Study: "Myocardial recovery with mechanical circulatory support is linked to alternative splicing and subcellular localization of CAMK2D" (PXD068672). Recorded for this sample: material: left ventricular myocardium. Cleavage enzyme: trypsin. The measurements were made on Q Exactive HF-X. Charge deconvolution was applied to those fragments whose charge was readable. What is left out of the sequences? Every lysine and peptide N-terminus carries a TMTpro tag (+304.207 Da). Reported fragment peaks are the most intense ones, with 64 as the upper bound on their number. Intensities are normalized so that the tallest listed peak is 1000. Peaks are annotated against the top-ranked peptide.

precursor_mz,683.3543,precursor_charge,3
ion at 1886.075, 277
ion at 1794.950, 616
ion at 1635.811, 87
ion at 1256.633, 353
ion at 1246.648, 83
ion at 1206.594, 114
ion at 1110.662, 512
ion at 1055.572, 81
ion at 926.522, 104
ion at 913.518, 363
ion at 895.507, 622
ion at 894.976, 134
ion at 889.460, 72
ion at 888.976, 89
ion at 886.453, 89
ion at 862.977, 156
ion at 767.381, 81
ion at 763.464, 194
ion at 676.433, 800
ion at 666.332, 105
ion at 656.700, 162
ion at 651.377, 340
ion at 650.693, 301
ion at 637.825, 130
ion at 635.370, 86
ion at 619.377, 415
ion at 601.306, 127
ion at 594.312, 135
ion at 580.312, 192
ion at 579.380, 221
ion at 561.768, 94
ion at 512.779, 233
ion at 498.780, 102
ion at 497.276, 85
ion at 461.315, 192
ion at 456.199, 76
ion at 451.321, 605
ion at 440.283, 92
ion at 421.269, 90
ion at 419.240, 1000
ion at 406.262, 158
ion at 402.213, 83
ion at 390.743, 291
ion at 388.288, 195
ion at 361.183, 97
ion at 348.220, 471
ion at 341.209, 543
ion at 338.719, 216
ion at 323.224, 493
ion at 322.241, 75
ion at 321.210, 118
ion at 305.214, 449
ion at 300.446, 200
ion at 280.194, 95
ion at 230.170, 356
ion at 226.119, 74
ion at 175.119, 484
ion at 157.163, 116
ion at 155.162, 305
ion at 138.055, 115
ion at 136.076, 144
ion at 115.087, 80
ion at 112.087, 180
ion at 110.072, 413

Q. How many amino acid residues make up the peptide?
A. A total of 11 residues.

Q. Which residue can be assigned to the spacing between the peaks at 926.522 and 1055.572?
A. The two peaks differ by 129.050; this matches glutamate (E), residue mass 129.043.

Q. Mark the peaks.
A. 451.321 -> y1, 579.380 -> y2, 676.433 -> y3, 338.719 -> y3 2+, 763.464 -> y4, 926.522 -> y5, 1055.572 -> y6, 461.315 -> b1, 561.768 -> b6 2+, 341.209 -> b3-H3PO4 2+, 390.743 -> b4-H3PO4 2+, 895.507 -> b5-H3PO4, 512.779 -> b6-H3PO4 2+, 594.312 -> b7-H3PO4 2+, 637.825 -> b8-H3PO4 2+, 650.693 -> p-H3PO4 3+, 110.072 -> imm. H, 112.087 -> imm. R-NH3, 136.076 -> imm. Y, 305.214 -> intact tag

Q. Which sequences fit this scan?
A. RHT(ph)VDEYSPQK
Confidence: 0.99
Alternative assignments: none found

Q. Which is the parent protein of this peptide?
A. Rap guanine nucleotide exchange factor 5 (RAPGEF5, Q92565), residues 205 to 215.

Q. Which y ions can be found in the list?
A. y1, y2, y3, y4, y5 and y6.

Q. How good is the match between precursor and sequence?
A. Calculated m/z: 683.3534; error: +1.3 ppm.